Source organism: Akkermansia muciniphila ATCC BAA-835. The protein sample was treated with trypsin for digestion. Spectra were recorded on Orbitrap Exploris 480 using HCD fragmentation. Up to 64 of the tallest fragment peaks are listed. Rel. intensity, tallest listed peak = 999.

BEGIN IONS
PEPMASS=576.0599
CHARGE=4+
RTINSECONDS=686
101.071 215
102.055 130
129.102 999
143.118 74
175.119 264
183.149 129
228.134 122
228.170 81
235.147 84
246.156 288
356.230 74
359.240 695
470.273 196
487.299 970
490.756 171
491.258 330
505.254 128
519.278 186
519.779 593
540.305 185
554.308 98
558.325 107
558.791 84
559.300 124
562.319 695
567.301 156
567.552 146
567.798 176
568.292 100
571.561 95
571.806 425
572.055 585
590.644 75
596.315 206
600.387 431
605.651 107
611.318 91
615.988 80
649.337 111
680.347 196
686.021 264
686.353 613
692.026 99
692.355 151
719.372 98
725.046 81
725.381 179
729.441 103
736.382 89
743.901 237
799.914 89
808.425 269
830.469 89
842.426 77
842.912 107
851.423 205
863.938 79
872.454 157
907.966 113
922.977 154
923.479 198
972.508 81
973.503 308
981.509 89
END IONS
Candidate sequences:
1) KVQTTQENERKETELQIAR, high
Mods: none | Calculated mass: 2300.2084 Da | Precursor error: +0.9 ppm | Explained intensity: 63% | Bonds covered: 13 of 18 | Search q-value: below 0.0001 | From protein: Band 7 protein (Amuc_1175, B2URB5) | Taxon: Akkermansia muciniphila | Order not shown by the fragments: N8-E12, T13-E14
Assignments:
- 101.071: immonium Q
- 102.055: immonium E
- 175.119: y1
- 228.134: internal VQ
- 228.170: b2
- 246.156: y2
- 356.230: b3
- 359.240: y3
- 470.273: y4-NH3
- 487.299: y4
- 491.258: b12+++
- 558.325: b5
- 571.561: precursor-H2O++++
- 571.806: precursor-NH3++++
- 572.055: precursor-NH3++++ isotope
- 600.387: y5
- 605.651: b15+++
- 649.337: y16+++
- 686.021: b17+++
- 686.353: b17+++ isotope
- 692.026: y17+++
- 692.355: y17+++ isotope
- 725.046: y18+++
- 725.381: y18+++ isotope
- 736.382: b12++
- 743.901: y12++
- 799.914: y13-NH3++
- 808.425: y13++
- 830.469: y7
- 842.426: b14-H2O++
- 842.912: b14-NH3++
- 851.423: b14++
- 863.938: y14-NH3++
- 872.454: y14++
- 907.966: b15++
- 922.977: y15++
- 923.479: y15++ isotope
- 973.503: y16++